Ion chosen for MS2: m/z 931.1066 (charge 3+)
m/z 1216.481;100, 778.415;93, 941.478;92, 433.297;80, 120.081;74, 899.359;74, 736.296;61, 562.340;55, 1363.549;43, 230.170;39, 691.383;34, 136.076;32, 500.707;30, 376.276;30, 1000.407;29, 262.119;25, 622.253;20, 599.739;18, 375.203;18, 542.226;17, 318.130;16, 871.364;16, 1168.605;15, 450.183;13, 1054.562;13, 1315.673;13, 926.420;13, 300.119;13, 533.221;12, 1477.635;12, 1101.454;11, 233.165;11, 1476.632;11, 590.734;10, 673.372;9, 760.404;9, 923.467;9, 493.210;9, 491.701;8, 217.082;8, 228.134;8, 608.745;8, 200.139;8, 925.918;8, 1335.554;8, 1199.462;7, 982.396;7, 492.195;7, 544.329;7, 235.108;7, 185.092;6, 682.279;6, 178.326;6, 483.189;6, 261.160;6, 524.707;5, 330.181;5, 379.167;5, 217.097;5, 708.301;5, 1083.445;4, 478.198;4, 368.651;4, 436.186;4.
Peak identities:
mz,ion
120.081,imm F
136.076,imm Y
200.139,int. NL-CO
217.082,int. TD
228.134,int. NL
230.170,intact tag
233.165,int. FI-CO
261.160,int. FI
262.119,int. FN
300.119,int. TTD-H2O
318.130,int. TTD
375.203,int. IFN
376.276,y1
379.167,b1
433.297,y2
493.210,b2
544.329,y3-H2O
562.340,y3
622.253,b3
673.372,y4-H2O
691.383,y4
708.301,a4
736.296,b4
760.404,y5-H2O
778.415,y5
871.364,a5
899.359,b5
923.467,y6-H2O
941.478,y6
982.396,b6-H2O
1000.407,b6
1054.562,y7
1083.445,b7-H2O
1101.454,b7
1168.605,y8
1199.462,b8-NH3
1216.481,b8
1315.673,y9
1335.554,a9
1363.549,b9
1476.632,b10
1477.635,b10 13C
Plausible peptides: {"[TMT6plex]-C[Methylthio]NENYTTDFIFNLYSEEGK[TMT6plex]": "99%"}
Chemical formula: C118[13C]8H185N25[15N]2O40S2
Calculated mass: 2790.2923 Da
Mass error: +2.0 ppm
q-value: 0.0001
Taxon: Mus musculus
Measured neutral mass: 2790.298 Da

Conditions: The sample under study is from Mus musculus. Sample details: strain: C57BL/6J; material: quadriceps muscle; extract: TiO2 phosphopeptide enrichment (acetyl-lysine flow-through); sex: male; mixed groups: young, aged, aged + Corylin, pooled reference. Proteins were proteolysed with trypsin. What were the spectra measured on? Orbitrap Fusion Lumos.